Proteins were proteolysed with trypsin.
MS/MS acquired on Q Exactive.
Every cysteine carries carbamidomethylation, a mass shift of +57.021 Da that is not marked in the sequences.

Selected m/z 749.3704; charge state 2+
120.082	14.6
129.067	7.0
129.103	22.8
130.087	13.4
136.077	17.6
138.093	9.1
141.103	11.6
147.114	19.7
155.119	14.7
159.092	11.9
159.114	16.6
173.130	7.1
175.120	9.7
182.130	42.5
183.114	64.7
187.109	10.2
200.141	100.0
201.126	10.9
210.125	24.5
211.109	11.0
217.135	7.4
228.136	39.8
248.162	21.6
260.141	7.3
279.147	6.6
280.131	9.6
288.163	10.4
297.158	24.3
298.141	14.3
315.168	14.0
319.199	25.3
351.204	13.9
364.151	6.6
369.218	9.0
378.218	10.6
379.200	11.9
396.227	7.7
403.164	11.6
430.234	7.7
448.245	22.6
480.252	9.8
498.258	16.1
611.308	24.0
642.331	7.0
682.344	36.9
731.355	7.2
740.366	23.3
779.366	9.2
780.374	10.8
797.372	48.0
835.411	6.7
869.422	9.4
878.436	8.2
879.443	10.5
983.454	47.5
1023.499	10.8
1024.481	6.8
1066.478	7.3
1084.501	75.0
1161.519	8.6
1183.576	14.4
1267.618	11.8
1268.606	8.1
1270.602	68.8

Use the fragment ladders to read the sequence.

The precursor ion (m/z 749.3704, charge 2+) has a neutral mass of 1496.726 Da.

y ladder, starting at 19.018 for water plus a proton, read from the C-terminus:
y1 147.114: +128.096 = K
y2 248.162: +101.048 = T
y3 319.199: +71.037 = A
y4 448.245: +129.046 = E
y5 611.308: +163.063 = Y
y6 682.344: +71.036 = A
y7 797.372: +115.028 = D
y8 983.454: +186.082 = W
y9 1084.501: +101.047 = T
y10 1183.576: +99.075 = V
y11 1270.602: +87.026 = S
MH+ exceeds the last y ion by 227.13, corresponding to maybe A + R, or L/I + N, or Q + V; order not shown

Here is the b series, read from the N-terminus and starting from a proton (1.007):
b2 228.136: +227.129 = maybe A + R, or L/I + N, or Q + V; order not shown
b3 315.168: +87.032 = S

That gives [gap 227.129]SVTWDAYEATK; these steps do not settle the rest.

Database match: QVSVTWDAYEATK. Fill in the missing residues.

227.129: QV, 227.127 by calculation
The whole peptide comes to 1496.715 Da, against 1496.726 measured.

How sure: confident, 99%
Marked peaks:
- 129.103: y1-H2O
- 130.087: y1-NH3
- 136.077: Y immonium
- 147.114: y1
- 159.092: W immonium
- 159.114: internal VS-CO
- 173.130: internal VT-CO
- 183.114: internal VT-H2O
- 187.109: internal VS
- 200.141: a2
- 201.126: internal VT
- 210.125: b2-H2O
- 211.109: b2-NH3
- 228.136: b2
- 248.162: y2
- 297.158: b3-H2O
- 298.141: b3-NH3
- 315.168: b3
- 319.199: y3
- 364.151: internal AYE
- 396.227: b4-H2O
- 403.164: internal TWD
- 430.234: y4-H2O
- 448.245: y4
- 498.258: b5-NH3
- 611.308: y5
- 682.344: y6
- 740.366: p-H2O²⁺
- 779.366: y7-H2O
- 797.372: y7
- 869.422: b8-H2O
- 983.454: y8
- 1084.501: y9
- 1161.519: b10-H2O
- 1183.576: y10
- 1270.602: y11